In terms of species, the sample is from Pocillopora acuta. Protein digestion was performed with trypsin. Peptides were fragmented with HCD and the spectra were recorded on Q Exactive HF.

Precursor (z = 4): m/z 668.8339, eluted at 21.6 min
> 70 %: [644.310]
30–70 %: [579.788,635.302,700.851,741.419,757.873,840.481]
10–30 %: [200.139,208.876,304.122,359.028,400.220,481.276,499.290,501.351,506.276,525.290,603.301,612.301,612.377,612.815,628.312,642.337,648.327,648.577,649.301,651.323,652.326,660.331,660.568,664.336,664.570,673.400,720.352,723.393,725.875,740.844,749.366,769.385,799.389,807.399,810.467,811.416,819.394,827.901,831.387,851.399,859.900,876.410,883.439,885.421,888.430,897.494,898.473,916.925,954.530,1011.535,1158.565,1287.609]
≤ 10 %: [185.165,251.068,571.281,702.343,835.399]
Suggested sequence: VGDKVIEVNGM(ox)NIENM(ox)SHGDVVKR (0.99)
Modifications: oxidation on M11 and oxidation on M16 | Mass error: +0.3 ppm | Backbone bonds with an ion: 15 of 23 | Observed mass: 2671.306 Da | Stretches of unproven order: V1-K4, N15-M16, G19-D20, V21-R24
Marked peaks: 400.220 is b4; 481.276 is b5-H2O; 499.290 is b5; 501.351 is y4; 506.276 is b10++; 571.281 is b11-NH3++; 579.788 is b11++; 612.377 is b6; 628.312 is b12-NH3++; 635.302 is y11-H2O++; 644.310 is y11++; 664.336 is precursor-H2O++++; 664.570 is precursor-NH3++++; 673.400 is y6; 700.851 is y12++; 723.393 is b7-H2O; 741.419 is b7; 749.366 is b14-NH3++; 757.873 is b14++; 799.389 is y14-CH4SO++; 810.467 is y7; 827.901 is y15-CH4SO++; 831.387 is y14++; 840.481 is b8; 851.399 is y15-NH3++; 859.900 is y15++; 888.430 is b16++; 897.494 is y8; 916.925 is y16++; 954.530 is b9; 1011.535 is b10; 1158.565 is b11; 1287.609 is y11